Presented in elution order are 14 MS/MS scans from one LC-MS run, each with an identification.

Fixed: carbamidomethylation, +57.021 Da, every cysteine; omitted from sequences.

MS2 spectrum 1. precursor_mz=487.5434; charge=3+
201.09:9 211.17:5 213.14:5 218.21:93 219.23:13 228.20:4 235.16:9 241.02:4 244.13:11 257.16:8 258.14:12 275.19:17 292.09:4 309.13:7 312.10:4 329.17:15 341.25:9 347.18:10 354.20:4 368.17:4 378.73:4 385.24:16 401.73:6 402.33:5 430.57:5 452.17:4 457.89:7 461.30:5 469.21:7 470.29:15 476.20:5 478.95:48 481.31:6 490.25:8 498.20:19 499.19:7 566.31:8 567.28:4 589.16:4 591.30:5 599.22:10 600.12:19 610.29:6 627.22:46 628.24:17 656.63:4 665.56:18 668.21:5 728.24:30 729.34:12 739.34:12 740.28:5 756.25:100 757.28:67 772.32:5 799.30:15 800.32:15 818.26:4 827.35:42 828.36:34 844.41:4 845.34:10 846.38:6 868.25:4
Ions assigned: y(2) +PK (244.13), y(6) (668.21), y(7) +A (739.34), y(12)(2+) (665.56), b(9)(2+) (476.20), a(2) (235.16), y(11)(2+) or b(11)-18(2+) (600.12), y(7) 13C (740.28)
Sequence: MMSDQEAASHEPK
Assignment confidence: strong
Could also be: nothing close
Modifications: none
Calculated mass: 1459.6072 Da
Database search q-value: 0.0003
Neutral mass: 1459.608 Da

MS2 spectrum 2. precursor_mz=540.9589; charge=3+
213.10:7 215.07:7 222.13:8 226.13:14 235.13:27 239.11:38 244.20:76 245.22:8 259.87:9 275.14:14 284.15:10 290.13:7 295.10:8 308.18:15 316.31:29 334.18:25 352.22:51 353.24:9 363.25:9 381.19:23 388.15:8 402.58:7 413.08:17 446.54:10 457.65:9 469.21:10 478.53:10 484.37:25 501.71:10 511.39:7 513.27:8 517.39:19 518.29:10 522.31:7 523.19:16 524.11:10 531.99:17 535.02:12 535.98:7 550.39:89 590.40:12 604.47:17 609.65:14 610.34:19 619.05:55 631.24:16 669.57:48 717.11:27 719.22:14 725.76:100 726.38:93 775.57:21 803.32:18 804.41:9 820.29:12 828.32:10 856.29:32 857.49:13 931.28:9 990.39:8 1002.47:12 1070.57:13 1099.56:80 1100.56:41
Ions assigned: y(2) +PK (244.20), y(3) +H (381.19), y(4)(2+) +H (259.87), y(5) +L (631.24), y(5)(2+) (316.31), y(7) +GD (803.32), y(7)(2+) (402.58), y(8) +Q (931.28), y(9) +A (1002.47), y(9)(2+) (501.71), y(10) +P (1099.56), y(10)(2+) (550.39), y(11)(2+) +H (619.05), y(11)(3+) (413.08), y(12)(2+) +T (669.57), y(13)(2+) +L (725.76), y(13)(3+) (484.37), y(14)(2+) +V (775.57), y(14)(3+) (517.39), b(3) +AVL (284.15), b(5) +TH (522.31), b(10) (990.39), y(2)-18 (226.13), y(3)-18 (363.25), precursor-18(3+) (535.02), y(7) 13C (804.41), y(10) 13C (1100.56)
Sequence: AVLTHPAQGDLHHPK
Assignment confidence: very strong
Could also be: nothing close
Modifications: none
Calculated mass: 1619.8532 Da
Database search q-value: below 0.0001
Neutral mass: 1619.855 Da

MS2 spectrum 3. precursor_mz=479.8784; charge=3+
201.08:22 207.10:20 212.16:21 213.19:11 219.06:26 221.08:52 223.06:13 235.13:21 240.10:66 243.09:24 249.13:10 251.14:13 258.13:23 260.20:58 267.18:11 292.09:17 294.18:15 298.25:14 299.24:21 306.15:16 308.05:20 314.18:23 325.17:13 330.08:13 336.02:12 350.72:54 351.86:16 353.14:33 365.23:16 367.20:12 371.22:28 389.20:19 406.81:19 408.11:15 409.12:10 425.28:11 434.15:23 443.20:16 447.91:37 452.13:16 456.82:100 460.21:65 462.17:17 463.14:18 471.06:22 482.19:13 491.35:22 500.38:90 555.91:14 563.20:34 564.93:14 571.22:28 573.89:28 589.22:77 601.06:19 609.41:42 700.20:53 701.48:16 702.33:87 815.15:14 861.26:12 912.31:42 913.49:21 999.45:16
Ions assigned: y(3) +MQR (434.15), y(4) +E (563.20), y(5) +H (700.20), y(5)(2+) (350.72), y(6)(2+) +D (408.11), y(7) +P (912.31), y(7)(2+) (456.82), y(8) +S (999.45), y(8)(2+) (500.38), y(9)(2+) +F (573.89), y(10)(2+) +A (609.41), b(2) +GY (221.08), b(3) +A (292.09), y(7) 13C (913.49)
Sequence: GYAFSPDHEMQR
Assignment confidence: very strong
Could also be: nothing close
Modifications: none
Calculated mass: 1436.6143 Da
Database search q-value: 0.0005
Neutral mass: 1436.613 Da

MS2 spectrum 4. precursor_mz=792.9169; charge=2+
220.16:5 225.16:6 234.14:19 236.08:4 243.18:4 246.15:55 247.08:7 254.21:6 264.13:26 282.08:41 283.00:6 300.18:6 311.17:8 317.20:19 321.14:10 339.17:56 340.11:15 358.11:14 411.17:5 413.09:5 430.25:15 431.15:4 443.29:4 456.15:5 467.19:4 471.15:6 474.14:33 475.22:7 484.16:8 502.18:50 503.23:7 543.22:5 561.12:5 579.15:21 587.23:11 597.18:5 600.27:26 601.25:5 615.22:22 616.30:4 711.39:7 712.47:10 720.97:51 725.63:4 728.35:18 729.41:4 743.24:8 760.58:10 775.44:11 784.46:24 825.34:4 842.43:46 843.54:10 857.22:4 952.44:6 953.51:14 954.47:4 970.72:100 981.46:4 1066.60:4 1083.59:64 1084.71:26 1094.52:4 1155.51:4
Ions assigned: y(2) +AR (246.15), y(3) +A (317.20), y(4) +L (430.25), y(5) +L (543.22), y(6) +G (600.27), y(7) +Q (728.35), y(8) +N (842.43), y(9) +Q (970.72), y(10) +I (1083.59), y(13)(2+) +HGY (720.97), b(3) +GSH (282.08), b(4) +G (339.17), b(5) +Y (502.18), b(6) +I (615.22), b(7) +Q (743.24), b(8) +N (857.22), b(11) +QGL (1155.51), y(3)-17 (300.18), y(7)-17 (711.39), y(8)-17 (825.34), y(9)-17 (953.51), y(10)-17 (1066.60), b(3)-18 (264.13), b(4)-18 (321.14), b(5)-18 (484.16), b(6)-18 (597.18), a(3) (254.21), a(4) (311.17), a(5) (474.14), a(6) (587.23), y(4) 13C (431.15), b(5) 13C (503.23), y(6) 13C (601.25), b(6) 13C (616.30), y(7) 13C (729.41), y(8) 13C (843.54), y(9)-17 13C (954.47), y(10) 13C (1084.71)
Sequence: GSHGYIQNQGLLAAR
Assignment confidence: very strong
Could also be: nothing close
Modifications: none
Calculated mass: 1583.8168 Da
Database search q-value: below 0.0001
Neutral mass: 1583.819 Da

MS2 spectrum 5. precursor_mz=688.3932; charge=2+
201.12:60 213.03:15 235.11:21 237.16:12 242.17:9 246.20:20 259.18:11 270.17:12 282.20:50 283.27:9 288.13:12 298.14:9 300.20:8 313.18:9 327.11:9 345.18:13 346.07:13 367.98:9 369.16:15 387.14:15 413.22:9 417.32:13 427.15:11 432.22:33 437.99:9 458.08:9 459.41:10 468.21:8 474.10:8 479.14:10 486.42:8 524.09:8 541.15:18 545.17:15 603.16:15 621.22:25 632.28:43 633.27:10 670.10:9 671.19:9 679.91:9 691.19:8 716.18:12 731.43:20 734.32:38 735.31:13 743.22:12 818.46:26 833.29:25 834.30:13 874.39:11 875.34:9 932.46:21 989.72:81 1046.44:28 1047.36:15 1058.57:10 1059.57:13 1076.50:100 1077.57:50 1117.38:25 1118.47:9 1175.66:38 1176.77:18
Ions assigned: y(2) +VK (246.20), y(3) +V (345.18), y(4) +S (432.22), y(5) +L (545.17), y(6) +S (632.28), y(7) +V (731.43), y(8) +S (818.46), y(9) +N (932.46), y(10) +G (989.72), y(11) +S (1076.50), y(12) +V (1175.66), b(2) +VT (201.12), b(3) +V (300.20), b(4) +S (387.14), y(3)-18 (327.11), y(11)-18 (1058.57), b(3)-18 (282.20), b(4)-18 (369.16), b(6)-17 (541.15), y(6) 13C (633.27), y(11) 13C (1077.57), y(12) 13C (1176.77)
Sequence: VTVSGNSVSLSVVK
Assignment confidence: very strong
Could also be: nothing close
Modifications: none
Calculated mass: 1374.7718 Da
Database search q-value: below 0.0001
Neutral mass: 1374.772 Da

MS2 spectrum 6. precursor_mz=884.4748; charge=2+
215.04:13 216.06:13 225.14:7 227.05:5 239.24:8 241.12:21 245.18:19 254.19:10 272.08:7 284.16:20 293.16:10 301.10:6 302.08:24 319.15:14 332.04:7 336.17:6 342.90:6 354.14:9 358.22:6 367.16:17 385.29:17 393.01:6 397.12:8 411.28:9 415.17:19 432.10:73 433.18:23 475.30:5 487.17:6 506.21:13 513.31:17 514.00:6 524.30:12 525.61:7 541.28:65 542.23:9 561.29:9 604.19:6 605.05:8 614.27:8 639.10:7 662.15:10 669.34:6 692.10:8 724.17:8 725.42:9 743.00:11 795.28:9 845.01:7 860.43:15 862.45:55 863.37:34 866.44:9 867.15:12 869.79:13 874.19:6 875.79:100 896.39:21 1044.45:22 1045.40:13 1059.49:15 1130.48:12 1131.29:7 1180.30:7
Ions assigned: y(3) +GSR (319.15), y(4) +L (432.10), y(5) +E (561.29), y(7) +AY (795.28), y(8) +T (896.39), y(9) +Y (1059.49), y(10) +A (1130.48), y(11)(2+) +P (614.27), y(13)(2+) +TR (743.00), b(3) +LGI (284.16), b(4) +T (385.29), b(5) +R (541.28), b(10) (1044.45), b(13)(2+) +YEL (725.42), y(2)-17 (245.18), y(3)-18 (301.10), y(3)-17 (302.08), y(4)-17 (415.17), b(4)-18 (367.16), b(5)-17 (524.30), a(5) (513.31), precursor-18(2+) (875.79), y(4) 13C (433.18), b(5) 13C (542.23), b(10) 13C (1045.40), y(10) 13C (1131.29)
Sequence: LGITRPAYTAYELGSR
Assignment confidence: very strong
Could also be: nothing close
Modifications: none
Calculated mass: 1766.9315 Da
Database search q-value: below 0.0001
Neutral mass: 1766.935 Da

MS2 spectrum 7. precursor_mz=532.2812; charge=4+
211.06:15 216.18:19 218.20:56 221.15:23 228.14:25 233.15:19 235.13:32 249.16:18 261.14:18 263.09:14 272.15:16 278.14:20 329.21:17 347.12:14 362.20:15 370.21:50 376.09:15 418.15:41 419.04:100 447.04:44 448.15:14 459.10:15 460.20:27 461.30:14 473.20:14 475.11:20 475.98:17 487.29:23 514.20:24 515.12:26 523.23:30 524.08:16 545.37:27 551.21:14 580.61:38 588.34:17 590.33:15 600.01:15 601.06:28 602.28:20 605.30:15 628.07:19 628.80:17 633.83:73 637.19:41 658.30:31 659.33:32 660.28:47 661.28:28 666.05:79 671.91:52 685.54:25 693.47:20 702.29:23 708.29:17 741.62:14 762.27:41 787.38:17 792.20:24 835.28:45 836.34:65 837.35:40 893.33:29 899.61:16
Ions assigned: y(2) +AK (218.20), y(3) +E (347.12), y(4) +L (460.20), y(6) +TF (708.29), y(7) +Q (836.34), y(10)(2+) +GEH (580.61), y(12)(2+) +LI (693.47), y(13)(2+) +H (762.27), y(15)(2+) +FQ (899.61), y(16)(3+) +T (633.83), y(17)(3+) +N (671.91), b(2) +LN (228.14), b(3) +T (329.21), b(2)-17 (211.06), y(11)(2+) or b(16)(3+) (637.19), y(7) 13C (837.35)
Sequence: LNTFQHLIGEHQTFLEAK
Assignment confidence: very strong
Could also be: nothing close
Modifications: none
Calculated mass: 2125.0956 Da
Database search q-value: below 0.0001
Neutral mass: 2125.096 Da

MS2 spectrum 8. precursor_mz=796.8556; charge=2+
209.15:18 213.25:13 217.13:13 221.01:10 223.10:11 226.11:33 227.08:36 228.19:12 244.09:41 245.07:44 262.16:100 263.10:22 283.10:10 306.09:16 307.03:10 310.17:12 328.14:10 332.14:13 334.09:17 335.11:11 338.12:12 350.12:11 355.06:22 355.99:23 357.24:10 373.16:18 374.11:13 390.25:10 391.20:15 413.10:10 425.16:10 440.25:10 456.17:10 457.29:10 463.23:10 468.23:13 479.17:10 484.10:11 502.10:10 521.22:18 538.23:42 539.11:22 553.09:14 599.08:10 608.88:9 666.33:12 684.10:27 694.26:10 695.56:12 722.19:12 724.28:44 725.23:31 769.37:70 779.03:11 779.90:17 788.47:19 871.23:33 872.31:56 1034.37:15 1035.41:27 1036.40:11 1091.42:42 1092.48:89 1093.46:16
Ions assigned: y(2) +SR (262.16), y(3) +E (391.20), y(4) +F (538.23), y(5) +W (724.28), y(6) +F (871.23), y(7) +Y (1034.37), y(8) +G (1091.42), b(2) +KD (244.09), b(3) +E (373.16), b(4) +E (502.10), b(6) +GY (722.19), y(2)-17 (245.07), y(4)-17 (521.22), b(2)-18 (226.11), b(2)-17 (227.08), b(3)-18 (355.06), b(4)-18 (484.10), a(6) (694.26)
Sequence: KDEEGYFWFESR
Assignment confidence: very strong
Could also be: nothing close
Modifications: none
Calculated mass: 1591.6943 Da
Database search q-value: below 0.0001
Neutral mass: 1591.697 Da

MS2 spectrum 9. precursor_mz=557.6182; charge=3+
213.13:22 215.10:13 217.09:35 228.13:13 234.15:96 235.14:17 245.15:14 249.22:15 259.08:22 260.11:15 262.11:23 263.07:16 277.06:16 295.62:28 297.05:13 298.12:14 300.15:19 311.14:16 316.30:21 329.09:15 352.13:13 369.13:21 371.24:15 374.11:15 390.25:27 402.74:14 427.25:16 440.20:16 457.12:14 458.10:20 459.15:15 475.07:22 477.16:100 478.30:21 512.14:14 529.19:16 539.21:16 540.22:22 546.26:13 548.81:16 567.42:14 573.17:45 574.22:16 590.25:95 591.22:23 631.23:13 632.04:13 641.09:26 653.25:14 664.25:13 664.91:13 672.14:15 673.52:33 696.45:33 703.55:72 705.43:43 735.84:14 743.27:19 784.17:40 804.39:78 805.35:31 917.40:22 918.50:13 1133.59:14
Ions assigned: y(3) +SKR (390.25), y(4) +S (477.16), y(5) +L (590.25), y(5)(2+) (295.62), y(6) +L (703.55), y(7) +T (804.39), y(7)(2+) (402.74), y(8) +L (917.40), y(10) +DT (1133.59), y(10)(2+) (567.42), y(12)(2+) +EM(+15.99) (705.43), b(2) +NF (262.11), b(5) +EM(+15.99)D (653.25), y(12)-18(2+) (696.45), b(3)-17 (374.11), a(2) (234.15), y(11)(2+) or b(11)(2+) (641.09), y(4) 13C (478.30), y(5) 13C (591.22), y(7) 13C (805.35), y(8) 13C (918.50)
Sequence: NFEM(+15.99)DTLTLLSSKR
Assignment confidence: very strong
Could also be: nothing close
Modifications: oxidation on M4
Calculated mass: 1669.8345 Da
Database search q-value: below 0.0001
Neutral mass: 1669.833 Da

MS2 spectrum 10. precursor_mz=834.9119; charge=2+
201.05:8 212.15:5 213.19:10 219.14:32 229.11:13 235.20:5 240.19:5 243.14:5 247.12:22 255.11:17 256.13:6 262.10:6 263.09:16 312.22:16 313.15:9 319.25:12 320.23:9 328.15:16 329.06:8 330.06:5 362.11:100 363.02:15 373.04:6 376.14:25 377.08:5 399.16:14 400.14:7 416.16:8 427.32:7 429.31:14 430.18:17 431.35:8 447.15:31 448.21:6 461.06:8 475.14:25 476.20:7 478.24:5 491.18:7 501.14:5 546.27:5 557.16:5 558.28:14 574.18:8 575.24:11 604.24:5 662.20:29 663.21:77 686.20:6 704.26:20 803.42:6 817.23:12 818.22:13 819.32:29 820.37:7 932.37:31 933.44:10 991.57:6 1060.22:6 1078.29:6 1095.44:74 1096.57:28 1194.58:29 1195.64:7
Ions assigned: y(2) +DK (262.10), y(3) +G (319.25), y(4) +Q (447.15), y(5) +Q (575.24), y(6) +E (704.26), y(7) +D (819.32), y(8) +L (932.37), y(9) +Y (1095.44), y(10) +V (1194.58), b(2) +VF (247.12), b(3) +D (362.11), b(4) +L (475.14), b(5) +V (574.18), y(4)-17 (430.18), y(5)-17 (558.28), y(6)-18 (686.20), b(2)-18 (229.11), a(2) (219.14), a(5) (546.27), b(3) 13C (363.02), y(4) 13C (448.21), b(4) 13C (476.20), y(7) 13C (820.37), y(8) 13C (933.44), y(9) 13C (1096.57), y(10) 13C (1195.64)
Sequence: VFDLVYLDEQQGDK
Assignment confidence: very strong
Could also be: nothing close
Modifications: none
Calculated mass: 1667.8043 Da
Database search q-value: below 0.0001
Neutral mass: 1667.809 Da

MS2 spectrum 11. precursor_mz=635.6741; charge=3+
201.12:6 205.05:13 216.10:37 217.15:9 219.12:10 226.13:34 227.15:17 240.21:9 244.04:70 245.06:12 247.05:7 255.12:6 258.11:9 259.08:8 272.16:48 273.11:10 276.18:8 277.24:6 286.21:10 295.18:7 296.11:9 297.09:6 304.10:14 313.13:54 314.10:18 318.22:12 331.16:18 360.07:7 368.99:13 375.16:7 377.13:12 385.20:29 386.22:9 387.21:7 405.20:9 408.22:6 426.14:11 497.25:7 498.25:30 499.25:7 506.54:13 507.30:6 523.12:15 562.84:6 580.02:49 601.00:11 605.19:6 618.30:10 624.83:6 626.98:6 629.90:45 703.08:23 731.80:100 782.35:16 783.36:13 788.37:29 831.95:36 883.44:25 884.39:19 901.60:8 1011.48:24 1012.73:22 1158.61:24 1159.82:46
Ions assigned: y(2) +PR (272.16), y(3) +L (385.20), y(4) +L (498.25), y(5)(2+) +H (318.22), y(6) +F (782.35), y(7) +T (883.44), y(8) +Q (1011.48), y(8)(2+) (506.54), y(9) +F (1158.61), y(9)(2+) (580.02), y(11)(2+) +FV (703.08), y(12)(2+) +G (731.80), y(13)(2+) +I (788.37), y(14)(2+) +S (831.95), b(2) +NE (244.04), b(3) +S (331.16), y(2)-17 (255.12), y(5)-17 (618.30), y(8)-18(2+) (497.25), b(3)-18 (313.13), b(4)-18 (426.14), b(11)-18(2+) (626.98), a(2) (216.10), y(3) 13C (386.22), y(4) 13C (499.25)
Sequence: NESIGFVFQTFHLLPR
Assignment confidence: very strong
Could also be: nothing close
Modifications: none
Calculated mass: 1903.9945 Da
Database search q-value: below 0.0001
Neutral mass: 1904.000 Da

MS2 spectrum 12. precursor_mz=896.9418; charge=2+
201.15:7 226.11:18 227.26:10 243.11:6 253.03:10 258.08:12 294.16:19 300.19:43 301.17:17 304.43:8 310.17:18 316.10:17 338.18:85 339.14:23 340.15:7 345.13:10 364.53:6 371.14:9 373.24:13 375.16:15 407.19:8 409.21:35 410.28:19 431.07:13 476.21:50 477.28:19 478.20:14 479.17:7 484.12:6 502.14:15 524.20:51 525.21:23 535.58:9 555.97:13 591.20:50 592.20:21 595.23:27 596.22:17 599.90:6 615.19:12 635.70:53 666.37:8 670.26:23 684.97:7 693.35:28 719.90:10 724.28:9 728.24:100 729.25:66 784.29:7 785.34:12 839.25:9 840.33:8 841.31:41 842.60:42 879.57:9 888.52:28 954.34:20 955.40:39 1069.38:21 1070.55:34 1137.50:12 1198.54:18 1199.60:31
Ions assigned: y(3) +AER (375.16), y(4) +T (476.21), y(5) +D (591.20), y(6) +H (728.24), y(7) +L (841.31), y(8) +L (954.34), y(9) +D (1069.38), y(10) +E (1198.54), y(10)(2+) (599.90), y(11)(2+) +A (635.70), b(3) +(-17.03)-QLL (338.18), b(4) +A (409.21), b(5) +D (524.20), b(6) +A (595.23), b(7) +E (724.28), b(8) +D (839.25), a(3) (310.17), y(4) 13C (477.28), b(5) 13C (525.21), y(5) 13C (592.20)
Sequence: (-17.03)-QLLADAEDLLHDTAER
Assignment confidence: very strong
Could also be: nothing close
Modifications: cyclisation to pyroglutamate on the N-terminus
Calculated mass: 1791.8639 Da
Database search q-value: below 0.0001
Neutral mass: 1791.869 Da

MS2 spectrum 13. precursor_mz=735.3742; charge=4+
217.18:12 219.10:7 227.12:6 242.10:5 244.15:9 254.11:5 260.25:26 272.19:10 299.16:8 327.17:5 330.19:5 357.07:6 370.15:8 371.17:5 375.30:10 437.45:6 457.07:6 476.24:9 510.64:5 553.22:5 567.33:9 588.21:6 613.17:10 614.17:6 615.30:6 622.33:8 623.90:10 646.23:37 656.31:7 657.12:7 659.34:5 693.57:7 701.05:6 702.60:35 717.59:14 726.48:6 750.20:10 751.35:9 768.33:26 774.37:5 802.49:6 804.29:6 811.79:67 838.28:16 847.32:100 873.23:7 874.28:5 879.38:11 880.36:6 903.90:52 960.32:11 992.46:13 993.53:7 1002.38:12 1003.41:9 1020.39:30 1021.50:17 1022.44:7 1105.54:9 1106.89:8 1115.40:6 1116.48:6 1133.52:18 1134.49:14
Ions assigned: y(2) +LK (260.25), y(3) +D (375.30), y(4) +T (476.24), y(5) +H (613.17), y(6) +H (750.20), y(7) +E (879.38), y(8) +I (992.46), y(9) +L (1105.54), y(9)(2+) (553.22), y(11)(2+) +GQ (646.23), y(14)(2+) +SML (811.79), y(15)(2+) +A (847.32), y(16)(2+) +I (903.90), y(17)(2+) +I (960.32), b(4) (370.15), b(5) +S (457.07), b(6) +M (588.21), b(8) +SE (804.29), b(10) +SE (1020.39), b(11) +I (1133.52), b(11)(2+) (567.33), b(12)(2+) +I (623.90), b(13)(2+) +A (659.34), y(14)-18(2+) (802.49), b(10)-18 (1002.38), b(11)-18 (1115.40), b(11)-17 (1116.48), b(14)(2+) or y(12)(2+) (702.60), b(15)(2+) or y(13)(2+) (768.33), y(7) 13C (880.36), y(8) 13C (993.53), b(10) 13C (1021.50), b(11) 13C (1134.49)
Sequence: IGAQSMSESEIIASMLGQLIEHHTDLK
Assignment confidence: very strong
Could also be: nothing close
Modifications: none
Calculated mass: 2937.4576 Da
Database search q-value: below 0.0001
Neutral mass: 2937.468 Da

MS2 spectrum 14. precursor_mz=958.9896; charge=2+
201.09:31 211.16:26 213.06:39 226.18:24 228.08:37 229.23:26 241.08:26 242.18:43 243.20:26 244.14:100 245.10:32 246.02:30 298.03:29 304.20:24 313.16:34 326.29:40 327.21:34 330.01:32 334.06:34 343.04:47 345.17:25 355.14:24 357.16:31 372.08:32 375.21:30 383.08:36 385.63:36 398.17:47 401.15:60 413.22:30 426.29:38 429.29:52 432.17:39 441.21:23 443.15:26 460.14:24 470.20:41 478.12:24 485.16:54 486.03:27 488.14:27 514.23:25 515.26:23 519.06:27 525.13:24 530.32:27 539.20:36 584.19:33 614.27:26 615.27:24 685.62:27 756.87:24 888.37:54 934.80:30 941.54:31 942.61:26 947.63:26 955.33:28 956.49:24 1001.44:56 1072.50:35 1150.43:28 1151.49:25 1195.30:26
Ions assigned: y(2) +ER (304.20), y(3) +A (375.21), y(4) +G (432.17), y(8) (888.37), y(9) +I (1001.44), y(10) +A (1072.50), b(2) +EA (201.09), b(3) +E (330.01), b(4) +A (401.15), b(5) +I (514.23), b(4)-18 (383.08)
Sequence: EAEAIMAEAITEIIGAER
Assignment confidence: very strong
Could also be: nothing close
Modifications: none
Calculated mass: 1915.9561 Da
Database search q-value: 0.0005
Neutral mass: 1915.965 Da

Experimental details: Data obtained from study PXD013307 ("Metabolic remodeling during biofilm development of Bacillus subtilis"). Material from Bacillus subtilis subsp. subtilis NCIB 3610 = ATCC 6051 = DSM 10 was analysed. Recorded for this sample: strain: NCIB 3610; material: pellicle biofilm cells; time: 32 h. The digestion used trypsin. How were the ions fragmented? By HCD. Fragment tolerance: 0.5 m/z.